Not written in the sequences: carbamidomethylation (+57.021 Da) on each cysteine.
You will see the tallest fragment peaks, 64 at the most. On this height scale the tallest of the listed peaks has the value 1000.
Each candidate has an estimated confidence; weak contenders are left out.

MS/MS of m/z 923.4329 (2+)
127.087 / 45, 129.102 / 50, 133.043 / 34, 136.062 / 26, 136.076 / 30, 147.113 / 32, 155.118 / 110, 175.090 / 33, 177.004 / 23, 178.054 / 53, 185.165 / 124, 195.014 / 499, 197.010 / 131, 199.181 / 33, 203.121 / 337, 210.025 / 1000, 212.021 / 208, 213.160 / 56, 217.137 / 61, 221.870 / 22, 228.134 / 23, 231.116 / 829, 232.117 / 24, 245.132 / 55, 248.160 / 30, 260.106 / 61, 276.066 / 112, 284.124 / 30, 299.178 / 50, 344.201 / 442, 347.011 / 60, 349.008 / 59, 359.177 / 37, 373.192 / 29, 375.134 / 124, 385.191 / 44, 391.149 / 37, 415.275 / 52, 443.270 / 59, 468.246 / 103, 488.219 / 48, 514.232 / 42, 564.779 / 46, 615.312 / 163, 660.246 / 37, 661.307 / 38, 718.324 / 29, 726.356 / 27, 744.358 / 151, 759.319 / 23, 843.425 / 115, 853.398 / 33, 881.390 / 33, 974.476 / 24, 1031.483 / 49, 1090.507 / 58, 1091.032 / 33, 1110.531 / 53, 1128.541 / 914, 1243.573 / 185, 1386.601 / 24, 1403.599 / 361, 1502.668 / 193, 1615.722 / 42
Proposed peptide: VMIVCDPGMVEFGYTK, probability 0.99
Modifications: only the fixed ones; Theoretical neutral mass: 1844.8511 Da; Precursor mass error: +0.1 ppm; Share of listed intensity explained: 64%; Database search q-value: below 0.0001; Precursor neutral mass: 1844.851 Da
Peaks accounted for: 147.113 is y1, 248.160 is y2, 468.246 is y4, 615.312 is y5, 744.358 is y6, 843.425 is y7, 1031.483 is y9, 1128.541 is y10, 564.779 is y10++, 1243.573 is y11, 1403.599 is y12, 1502.668 is y13, 231.116 is b2, 344.201 is b3, 443.270 is b4, 718.324 is b6, 129.102 is y1-H2O, 1110.531 is y10-H2O, 203.121 is a2, 415.275 is a4, 185.165 is int IV-CO, 213.160 is int IV, 217.137 is int MI-CO, 245.132 is int MI, 260.106 is int VC, 276.066 is int CD, 373.192 is int IVC, 375.134 is int VCD, 385.191 is int PGMV, 488.219 is int IVCD, 514.232 is int PGMVE, 661.307 is int PGMVEF, 133.043 is immonium C(cam), 136.076 is immonium Y, 232.117 is b2 M+1

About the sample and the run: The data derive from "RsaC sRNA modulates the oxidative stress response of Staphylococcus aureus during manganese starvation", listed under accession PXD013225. The sample is from Staphylococcus aureus. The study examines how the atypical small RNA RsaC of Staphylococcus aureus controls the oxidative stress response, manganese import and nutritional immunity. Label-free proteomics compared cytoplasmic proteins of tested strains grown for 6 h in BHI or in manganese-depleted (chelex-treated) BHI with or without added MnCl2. The sample: material: cytoplasmic proteins; method: label-free nanoLC-MS/MS. Proteolysis was carried out with trypsin.